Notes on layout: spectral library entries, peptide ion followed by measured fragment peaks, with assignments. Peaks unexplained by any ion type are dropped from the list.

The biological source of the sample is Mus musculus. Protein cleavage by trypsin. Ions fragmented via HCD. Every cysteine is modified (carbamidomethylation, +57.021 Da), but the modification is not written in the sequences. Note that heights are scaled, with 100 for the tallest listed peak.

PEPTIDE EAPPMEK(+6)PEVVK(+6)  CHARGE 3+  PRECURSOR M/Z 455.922
(102.055,45) "a(1)"
(104.053,17) "imm. M"
(135.123,100) "y(1)-H2O"
(136.106,59) "y(1)-NH3"
(153.133,72) "y(1)"
(173.092,49) "a(2)"
(183.077,34) "b(2)-H2O"
(252.201,10) "y(2)"
(326.171,18) "internal PEV"
(358.144,9) "internal PME"
(425.237,13) "internal PEVV"
(486.284,11) "y(8)^2"
(534.812,73) "y(9)^2"
(577.366,39) "y(5)"
(583.336,10) "y(10)^2"
(711.481,10) "y(6)"
(840.517,12) "y(7)"
(971.559,13) "y(8)"
Match probability: 0.99